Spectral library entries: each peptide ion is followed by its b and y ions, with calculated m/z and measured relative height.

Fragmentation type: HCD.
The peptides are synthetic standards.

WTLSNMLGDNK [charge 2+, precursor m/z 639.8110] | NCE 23
147.1128 [4.0] [y1]
261.1557 [18.0] [y2]
288.1343 [61.0] [b2]
376.1827 [7.0] [y3]
401.2183 [5.0] [b3]
433.2041 [39.0] [y4]
488.2504 [6.0] [b4]
496.2475 [9.0] [y9²⁺]
546.2882 [23.0] [y5]
546.7713 [2.0] [y10²⁺]
602.2933 [2.0] [b5]
677.3287 [12.0] [y6]
733.3338 [6.0] [b6]
791.3716 [18.0] [y7]
846.4178 [5.0] [b7]
878.4036 [58.0] [y8]
991.4877 [100.0] [y9]
1018.4662 [8.0] [b9]
1092.5354 [26.0] [y10]
1132.5092 [2.0] [b10]

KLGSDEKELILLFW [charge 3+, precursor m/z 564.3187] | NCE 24
205.0972 [97.0] [y1]
242.1863 [2.0] [b2]
352.1656 [59.0] [y2]
465.2496 [3.0] [y3]
500.7691 [6.0] [b9²⁺]
501.2667 [5.0] [b5]
557.3112 [24.0] [b10²⁺]
578.3337 [3.0] [y4]
613.8531 [57.0] [b11²⁺]
630.3093 [3.0] [b6]
670.3952 [100.0] [b12²⁺]
743.9294 [97.0] [b13²⁺]
758.4043 [2.0] [b7]
887.4469 [2.0] [b8]
1000.5309 [3.0] [b9]
1113.6150 [3.0] [b10]
1226.6991 [1.0] [b11]

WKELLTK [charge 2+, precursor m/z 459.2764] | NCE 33
147.1128 [54.0] [y1]
248.1605 [53.0] [y2]
315.1815 [4.0] [b2]
361.2445 [22.0] [y3]
366.2367 [6.0] [y6²⁺]
444.2242 [9.0] [b3]
474.3286 [21.0] [y4]
557.3082 [3.0] [b4]
603.3712 [100.0] [y5]
670.3923 [5.0] [b5]
731.4662 [67.0] [y6]
771.4399 [4.0] [b6]

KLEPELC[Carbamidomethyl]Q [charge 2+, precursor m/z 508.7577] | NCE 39
147.0764 [100.0] [y1]
242.1863 [9.0] [b2]
307.1071 [46.0] [y2]
371.2289 [42.0] [b3]
420.1911 [4.0] [y3]
468.2816 [5.0] [b4]
597.3243 [34.0] [b5]
646.2865 [8.0] [y5]
710.4083 [24.0] [b6]
870.4390 [5.0] [b7]